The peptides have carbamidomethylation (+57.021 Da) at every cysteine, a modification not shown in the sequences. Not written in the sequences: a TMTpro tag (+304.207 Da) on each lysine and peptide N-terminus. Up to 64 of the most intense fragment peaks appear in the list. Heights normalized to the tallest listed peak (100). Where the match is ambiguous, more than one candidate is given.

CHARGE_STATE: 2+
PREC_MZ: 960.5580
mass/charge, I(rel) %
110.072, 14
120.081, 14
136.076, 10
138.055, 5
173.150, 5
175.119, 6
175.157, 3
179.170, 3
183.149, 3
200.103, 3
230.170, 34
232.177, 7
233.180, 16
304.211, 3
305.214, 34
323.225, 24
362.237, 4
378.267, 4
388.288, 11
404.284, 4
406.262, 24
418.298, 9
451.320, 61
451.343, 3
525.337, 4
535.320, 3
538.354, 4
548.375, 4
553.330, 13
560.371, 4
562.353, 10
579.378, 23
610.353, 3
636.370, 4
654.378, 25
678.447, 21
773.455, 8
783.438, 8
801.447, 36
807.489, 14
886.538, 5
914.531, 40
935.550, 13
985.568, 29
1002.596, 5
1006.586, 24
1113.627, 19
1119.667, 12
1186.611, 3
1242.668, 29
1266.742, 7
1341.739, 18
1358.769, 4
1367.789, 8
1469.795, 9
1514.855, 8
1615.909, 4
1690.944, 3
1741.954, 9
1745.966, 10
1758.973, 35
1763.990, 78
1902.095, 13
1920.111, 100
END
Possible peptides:
* TFTFLAQEVQK (99%)
Modified residues: only the fixed ones; Formula: C77[13C]14H144N16[15N]4O24; Monoisotopic mass: 1919.1013 Da; Mass error: +0.1 ppm; Species: Python bivittatus; Observed mass: 1919.101 Da
Peak identities:
451.320	y1+
579.378	y2+
678.447	y3+
807.489	y4+
935.550	y5+
1006.586	y6+
1119.667	y7+
1266.742	y8+
1367.789	y9+
1514.855	y10+
406.262	b1+
553.330	b2+
654.378	b3+
801.447	b4+
914.531	b5+
985.568	b6+
1113.627	b7+
1242.668	b8+
1341.739	b9+
1469.795	b10+
562.353	y2-NH3+
535.320	b2-H2O+
636.370	b3-H2O+
783.438	b4-H2O+
378.267	a1+
525.337	a2+
773.455	a4+
886.538	a5+
1920.111	parent+
200.103	internal AQ
120.081	Imm-F
305.214	tag ion

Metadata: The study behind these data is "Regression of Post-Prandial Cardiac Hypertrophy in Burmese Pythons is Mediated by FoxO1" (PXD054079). In terms of species, the sample is from Python bivittatus. The sample: material: heart ventricle tissue; mixed: pooled feeding timepoints (TMT multiplex). Protease used: trypsin. The data come from Q Exactive HF-X. Peaks come from MaxQuant's processed lists, in which most multiply charged fragments are given as 1+.